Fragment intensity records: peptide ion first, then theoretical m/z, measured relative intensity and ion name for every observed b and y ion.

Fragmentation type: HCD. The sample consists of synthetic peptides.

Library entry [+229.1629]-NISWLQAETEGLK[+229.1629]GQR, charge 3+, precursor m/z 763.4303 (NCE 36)
175.119,"45" y1
303.178,"5" y2
344.213,"56" b1
360.199,"15" y3
415.774,"3" y5(2+)
444.285,"61" y6(2+)
457.297,"42" b2
508.806,"8" y7(2+)
544.329,"55" b3
559.330,"62" y8(2+)
659.370,"17" y10(2+)
717.457,"9" y4
723.399,"18" y11(2+)
730.409,"100" b4
779.941,"20" y12(2+)
843.493,"61" b5
872.981,"18" y13(2+)
887.562,"23" y6
916.497,"52" y14(2+)
965.046,"12" b13(2+)
971.551,"27" b6
973.039,"23" y15(2+)
993.557,"5" b14(2+)
1016.605,"17" y7
1042.588,"15" b7
1057.586,"47" b15(2+)
1117.653,"29" y8
1171.631,"21" b8
1246.695,"23" y9
1272.679,"6" b9
1317.732,"32" y10
1401.721,"9" b10
1445.791,"17" y11
1558.875,"9" y12
1831.986,"3" y14

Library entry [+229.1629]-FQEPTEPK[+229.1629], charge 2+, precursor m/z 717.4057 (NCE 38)
376.276,"15" y1
377.239,"26" b1
473.328,"100" y2
505.297,"33" b2
602.371,"9" y3
634.340,"49" b3
731.393,"4" b4
800.472,"51" y5
832.440,"6" b5
929.514,"7" y6
961.483,"24" b6
1057.573,"5" y7

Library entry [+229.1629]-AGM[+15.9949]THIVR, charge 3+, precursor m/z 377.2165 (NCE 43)
175.119,"85" y1
262.669,"29" y4(2+)
274.187,"51" y2
301.207,"36" b1
313.193,"3" y5(2+)
358.229,"100" b2
387.271,"86" y3
505.264,"5" b3
524.330,"24" y4
625.378,"5" y5

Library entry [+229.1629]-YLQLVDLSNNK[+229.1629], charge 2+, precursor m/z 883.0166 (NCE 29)
376.276,"23" y1
393.234,"58" b1
490.319,"17" y2
506.318,"55" b2
604.362,"21" y3
634.376,"55" b3
691.394,"41" y4
747.460,"58" b4
804.478,"100" y5
846.529,"59" b5
919.505,"69" y6
961.556,"88" b6
1018.573,"46" y7
1074.640,"17" b7
1131.657,"32" y8
1161.672,"13" b8
1259.716,"24" y9
1275.715,"4" b9
1372.800,"22" y10
1389.758,"4" b10

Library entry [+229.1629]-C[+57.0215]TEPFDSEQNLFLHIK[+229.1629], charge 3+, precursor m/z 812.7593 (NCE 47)
313.713,"8" y3(2+)
376.276,"84" y1
390.201,"31" b1
489.360,"53" y2
491.249,"21" b2
620.291,"100" b3
626.419,"26" y3
717.344,"9" b4
739.503,"9" y4
864.412,"12" b5
886.571,"3" y5
979.439,"29" b6
1066.471,"7" b7
1195.514,"7" b8

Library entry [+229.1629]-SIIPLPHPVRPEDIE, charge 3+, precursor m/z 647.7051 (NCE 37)
148.060,"6" y1
317.202,"5" b1
430.286,"27" b2
494.313,"3" b7(2+)
543.370,"100" b3
546.278,"3" y9(2+)
594.804,"2" y10(2+)
602.267,"3" y5
640.423,"9" b4
670.424,"1" b10(2+)
699.872,"1" y12(2+)
753.507,"69" b5
758.368,"2" y6
840.985,"5" b13(2+)
857.436,"3" y7
954.489,"91" y8
987.619,"1" b7
1091.548,"11" y9
1188.601,"18" y10
1301.685,"1" y11
1398.738,"2" y12

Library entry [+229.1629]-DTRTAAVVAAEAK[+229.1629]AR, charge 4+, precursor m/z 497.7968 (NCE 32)
175.119,"4" y1
301.677,"4" b3(2+)
337.729,"11" y4(2+)
345.197,"42" b1
352.200,"1" b4(2+)
423.238,"1" b6(2+)
437.769,"2" y6(2+)
472.772,"2" b7(2+)
473.288,"6" y7(2+)
522.306,"3" b8(2+)
522.822,"10" y8(2+)
548.663,"100" y14(3+)
557.825,"4" b9(2+)
572.356,"5" y9(2+)
581.677,"5" b13(3+)
593.343,"4" b10(2+)
605.356,"5" b14(3+)
607.875,"3" y10(2+)
643.393,"2" y11(2+)
657.864,"5" b11(2+)
693.917,"3" y12(2+)

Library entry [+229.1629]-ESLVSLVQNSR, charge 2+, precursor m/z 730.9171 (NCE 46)
175.119,"54" y1
262.151,"18" y2
359.213,"62" b1
376.194,"11" y3
446.245,"88" b2
504.252,"11" y4
559.329,"100" b3
603.321,"11" y5
658.397,"72" b4
716.405,"9" y6
745.429,"88" b5
803.437,"14" y7
858.513,"17" b6
902.505,"8" y8
957.582,"4" b7
1015.589,"4" y9
1102.621,"11" y10

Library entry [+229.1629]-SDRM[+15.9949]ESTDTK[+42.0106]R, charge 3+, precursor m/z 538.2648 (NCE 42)
175.119,"82" y1
294.669,"32" b3(2+)
317.202,"13" b1
345.224,"12" y2
432.229,"55" b2
446.272,"100" y3
561.299,"37" y4
584.261,"10" b8(2+)
662.347,"22" y5
749.379,"41" y6
878.421,"16" y7

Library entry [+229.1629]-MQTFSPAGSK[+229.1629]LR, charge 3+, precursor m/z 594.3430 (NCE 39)
175.119,"82" y1
288.203,"7" y2
323.234,"5" y3(2+)
361.211,"59" b1
366.750,"6" y4(2+)
395.261,"7" y5(2+)
430.779,"3" y6(2+)
479.306,"69" y7(2+)
489.269,"63" b2
522.822,"32" y8(2+)
590.317,"100" b3
596.356,"19" y9(2+)
645.461,"3" y3
646.880,"26" y10(2+)
710.909,"45" y11(2+)
732.493,"5" y4
737.385,"46" b4
747.413,"21" b10(2+)
789.514,"18" y5
803.955,"31" b11(2+)
824.417,"54" b5
860.552,"15" y6
957.604,"59" y7
992.507,"4" b7
1044.636,"29" y8
1049.529,"3" b8
1191.705,"14" y9
1292.752,"9" y10